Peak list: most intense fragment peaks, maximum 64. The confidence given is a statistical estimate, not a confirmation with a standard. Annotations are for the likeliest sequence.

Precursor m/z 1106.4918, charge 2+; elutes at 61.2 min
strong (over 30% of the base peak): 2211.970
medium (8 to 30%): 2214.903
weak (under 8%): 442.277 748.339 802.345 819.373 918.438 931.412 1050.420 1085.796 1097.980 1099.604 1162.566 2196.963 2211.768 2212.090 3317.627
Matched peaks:
| m/z | ion |
|---|---|
| 748.339 | y7 |
| 819.373 | y8 +A |
| 918.438 | y9 +V |
| 1162.566 | y11 +PF |
| 802.345 | b7 |
| 1050.420 | b9 +TM[Oxidation] |
| 1097.980 | precursor-NH3^2 |
| 2211.970 | precursor |
Rank 1: VGENEIC[Carbamidomethyl]TM[Oxidation]PFVAGVGAC[Carbamidomethyl]ER
Conf.: probable, 90%
Molecular formula: C91H146N26O32S3 | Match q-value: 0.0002 | Source protein: Hepatocyte growth factor-like protein isoform X1 (LOC113050208, A0A6P6K8R4) | Residues: 640-659 | Observed mass: 2210.969 Da | Order not shown by the fragments: V1-C7, T8-M9, P10-F11, G14-R20

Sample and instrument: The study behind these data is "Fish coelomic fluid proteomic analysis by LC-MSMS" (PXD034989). Protease for the digest: trypsin. MS used: timsTOF Pro.